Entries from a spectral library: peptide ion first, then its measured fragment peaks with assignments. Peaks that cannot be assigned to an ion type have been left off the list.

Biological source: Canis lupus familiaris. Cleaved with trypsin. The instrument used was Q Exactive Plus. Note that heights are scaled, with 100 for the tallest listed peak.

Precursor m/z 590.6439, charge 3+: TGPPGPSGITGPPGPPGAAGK
[127.087] 19 internal GP-CO
[129.102] 13 y1-H2O
[130.086] 6 y1-NH3
[147.113] 5 y1
[155.081] 25 internal GP
[159.077] 6 b2
[185.092] 6 internal PS
[195.113] 4 internal PP
[204.134] 7 y2
[252.134] 17 internal GPP
[256.129] 6 b3
[275.172] 10 y3
[309.155] 5 internal GPPG
[323.171] 6 internal PPGA
[346.209] 7 y4
[353.183] 4 b4
[394.209] 5 internal PPGAA
[403.231] 5 y5
[406.208] 5 internal PGPPG
[410.202] 6 b5
[436.221] 4 internal PPGPS
[477.246] 5 internal PGPPGA
[493.238] 9 internal PPGPSG
[500.282] 21 y6
[509.273] 5 internal PGPSGI
[597.336] 49 y7
[623.316] 5 a8
[633.300] 11 b8-H2O
[651.309] 11 b8
[654.357] 29 y8
[736.401] 4 a9
[751.409] 100 y9
[764.395] 17 b9
[848.463] 71 y10
[904.452] 13 b11-H2O
[922.466] 10 b11
[1006.539] 4 y12
How sure: almost certain

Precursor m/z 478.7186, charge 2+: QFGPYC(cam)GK
[70.066] 100 immonium P
[84.081] 61 immonium K-NH3
[101.071] 60 a1
[120.081] 62 immonium F
[129.102] 41 y1-H2O
[133.043] 17 immonium C(cam)
[136.076] 22 immonium Y
[147.113] 28 y1
[204.134] 34 y2
[248.139] 28 a2
[258.124] 20 b2-H2O
[259.108] 33 b2-NH3
[276.132] 5 b2
[312.644] 48 y5 2+
[315.145] 11 b3-H2O
[318.145] 11 internal GPY
[341.154] 8 y6 2+
[364.164] 73 y3
[421.153] 5 internal PYC(cam)
[469.715] 18 parent-H2O 2+
[527.228] 40 y4
[575.261] 9 b5-H2O
[624.280] 17 y5
[681.302] 41 y6
How sure: almost certain

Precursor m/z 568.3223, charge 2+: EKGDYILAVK
[84.045] 12 immonium E-H2O
[84.081] 42 immonium K-NH3
[86.097] 57 immonium L/I
[88.040] 3 immonium D
[101.108] 2 immonium K
[102.055] 8 a1
[129.102] 100 y1-H2O
[136.076] 26 immonium Y
[147.113] 33 y1
[240.134] 18 b2-H2O
[246.181] 11 y2
[258.146] 3 b2
[297.156] 3 b3-H2O
[317.218] 10 y3
[336.120] 7 internal GDY
[412.182] 5 b4-H2O
[430.302] 8 y4
[449.205] 7 internal GDYI
[503.800] 4 y9 2+
[543.385] 3 y5
[559.319] 4 parent-H2O 2+
[688.328] 5 b6-H2O
[878.497] 13 y8
How sure: almost certain

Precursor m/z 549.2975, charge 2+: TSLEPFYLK
[84.045] 9 immonium E-H2O
[84.081] 16 immonium K-NH3
[86.097] 100 immonium L/I
[102.055] 7 immonium E
[120.081] 24 immonium F
[136.076] 14 immonium Y
[147.113] 32 y1
[161.092] 44 a2
[173.128] 19 internal SL-CO
[189.087] 30 b2
[201.123] 9 internal SL
[215.139] 10 internal LE-CO
[217.133] 11 internal PF-CO
[243.133] 9 internal LE
[245.128] 37 internal PF
[260.197] 13 y2
[277.154] 3 y4-NH3 2+
[284.161] 18 b3-H2O
[334.193] 4 y5 2+
[408.192] 38 internal PFY
[423.260] 16 y3
[521.274] 8 internal PFYL
[570.333] 6 y4
[667.381] 43 y5
[778.411] 9 y6-H2O
[796.425] 7 y6
[909.504] 8 y7
How sure: almost certain

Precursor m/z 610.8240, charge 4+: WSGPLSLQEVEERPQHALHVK
[173.128] 34 internal LS-CO
[183.149] 42 internal PL-CO
[201.123] 30 internal LS
[209.141] 19 internal HV-CO
[211.144] 16 internal PL
[237.135] 30 internal HV
[242.113] 25 internal SGP
[242.149] 18 internal LQ
[246.181] 29 y2
[258.110] 13 internal QE
[268.164] 14 internal GPL
[274.119] 17 b2
[280.166] 17 internal PLS-H2O
[298.177] 15 internal PLS
[355.197] 20 internal SGPL
[383.240] 43 y3
[496.324] 12 y4
[567.363] 16 y5
[841.441] 14 y14-H2O 2+
[929.529] 17 y8
[1214.677] 38 y10
[1343.718] 60 y11
[1442.787] 70 y12
[1571.830] 100 y13
[1682.864] 73 y14-NH3
[1699.890] 64 y14
[1812.971] 29 y15
[1900.001] 54 y16
[2013.076] 15 y17
How sure: almost certain

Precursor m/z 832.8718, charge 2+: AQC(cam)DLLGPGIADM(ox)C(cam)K
[129.102] 8 y1-H2O
[133.043] 27 immonium C(cam)
[200.103] 73 b2
[268.165] 17 internal LGP
[307.144] 18 y2
[325.187] 7 internal LGPG
[360.134] 11 b3
[389.149] 86 internal C(cam)DL
[404.123] 15 internal QC(cam)D
[454.179] 38 y3
[454.232] 7 internal PGIAD
[475.159] 32 b4
[502.234] 10 internal C(cam)DLL
[505.205] 16 y4-CH4SO
[560.250] 16 a5
[569.205] 22 y4
[576.244] 32 y5-CH4SO
[588.244] 15 b5
[640.245] 42 y5
[746.352] 9 y7-CH4SO
[753.329] 11 y6
[810.348] 10 y7
[843.403] 48 y8-CH4SO
[900.424] 90 y9-CH4SO
[907.403] 55 y8
[946.407] 9 y9-H2O
[964.423] 100 y9
[1013.512] 32 y10-CH4SO
[1077.508] 29 y10
[1126.586] 8 y11-CH4SO
[1305.612] 8 y12
[1465.646] 9 y13
How sure: almost certain